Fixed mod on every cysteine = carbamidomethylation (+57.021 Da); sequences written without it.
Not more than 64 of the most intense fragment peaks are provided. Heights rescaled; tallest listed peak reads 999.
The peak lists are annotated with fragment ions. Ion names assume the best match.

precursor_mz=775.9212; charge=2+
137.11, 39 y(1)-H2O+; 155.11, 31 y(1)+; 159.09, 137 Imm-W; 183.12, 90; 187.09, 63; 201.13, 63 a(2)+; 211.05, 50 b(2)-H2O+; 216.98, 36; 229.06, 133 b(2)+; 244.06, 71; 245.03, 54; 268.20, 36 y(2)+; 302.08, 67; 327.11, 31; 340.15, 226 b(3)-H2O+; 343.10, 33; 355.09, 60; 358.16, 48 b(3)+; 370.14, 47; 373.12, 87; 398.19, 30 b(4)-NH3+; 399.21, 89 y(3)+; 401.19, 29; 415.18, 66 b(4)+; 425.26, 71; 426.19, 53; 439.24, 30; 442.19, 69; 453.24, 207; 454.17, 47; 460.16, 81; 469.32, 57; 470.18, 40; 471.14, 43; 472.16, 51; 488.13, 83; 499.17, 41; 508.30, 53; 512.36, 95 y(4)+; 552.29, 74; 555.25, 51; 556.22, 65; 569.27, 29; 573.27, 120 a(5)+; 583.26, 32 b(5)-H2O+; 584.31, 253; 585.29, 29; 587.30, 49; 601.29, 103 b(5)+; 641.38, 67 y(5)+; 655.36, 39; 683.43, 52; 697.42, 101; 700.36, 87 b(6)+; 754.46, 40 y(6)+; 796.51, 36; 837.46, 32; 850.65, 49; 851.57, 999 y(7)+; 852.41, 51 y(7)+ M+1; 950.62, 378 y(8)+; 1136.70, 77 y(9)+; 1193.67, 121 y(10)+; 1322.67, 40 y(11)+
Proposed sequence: LDEGWVPLEIMIK(+8)
P(correct): 99%
Mods: a heavy SILAC label on K13
Mass error: -1.7 ppm
Bonds covered: 11 of 12
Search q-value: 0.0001
Protein's organism: Homo sapiens
Observed mass: 1549.828 Da
Residues whose order the peaks leave open: L1-D2

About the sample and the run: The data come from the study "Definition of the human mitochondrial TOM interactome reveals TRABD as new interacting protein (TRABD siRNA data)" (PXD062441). This one is from Homo sapiens. Sample details: strain: HEK293 Flp-In T-REx; material: whole cell lysate; medium: SILAC DMEM high glucose with 10% dialyzed FBS; time: 72 h after siRNA transfection; silac mix: TRABD siRNA versus non-targeting siRNA. Digestion protease: trypsin. Acquisition details: instrument Orbitrap Ascend, fragmentation HCD. Low-resolution MS/MS; allow 0.5 m/z on fragment masses.